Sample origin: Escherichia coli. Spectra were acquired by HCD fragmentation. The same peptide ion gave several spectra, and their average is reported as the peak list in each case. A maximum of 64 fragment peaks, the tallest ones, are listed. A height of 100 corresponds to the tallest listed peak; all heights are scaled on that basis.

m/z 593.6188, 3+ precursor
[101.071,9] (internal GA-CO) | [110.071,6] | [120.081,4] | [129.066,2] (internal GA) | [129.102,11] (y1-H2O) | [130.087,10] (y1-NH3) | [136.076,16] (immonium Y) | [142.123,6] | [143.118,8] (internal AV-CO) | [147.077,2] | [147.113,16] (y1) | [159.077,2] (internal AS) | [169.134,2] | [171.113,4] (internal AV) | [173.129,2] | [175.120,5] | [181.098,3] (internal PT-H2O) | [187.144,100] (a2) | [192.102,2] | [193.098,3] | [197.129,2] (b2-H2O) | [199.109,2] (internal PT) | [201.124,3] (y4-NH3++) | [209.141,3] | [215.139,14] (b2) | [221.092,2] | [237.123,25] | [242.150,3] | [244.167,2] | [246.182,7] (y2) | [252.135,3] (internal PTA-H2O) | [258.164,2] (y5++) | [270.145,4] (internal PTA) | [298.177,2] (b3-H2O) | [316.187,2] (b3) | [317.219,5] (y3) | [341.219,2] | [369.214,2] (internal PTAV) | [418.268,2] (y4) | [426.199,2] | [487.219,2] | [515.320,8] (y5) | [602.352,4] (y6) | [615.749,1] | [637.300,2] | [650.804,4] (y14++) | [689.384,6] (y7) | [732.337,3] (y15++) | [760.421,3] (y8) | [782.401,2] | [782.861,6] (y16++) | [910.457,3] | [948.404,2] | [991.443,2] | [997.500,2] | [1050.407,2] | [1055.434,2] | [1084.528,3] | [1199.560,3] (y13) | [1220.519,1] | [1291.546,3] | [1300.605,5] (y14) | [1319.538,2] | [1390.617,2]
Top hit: TITYTDSSGAASSPTAVK, carrying a sodium ion in place of a proton (+21.982 Da) at an undetermined site [99%]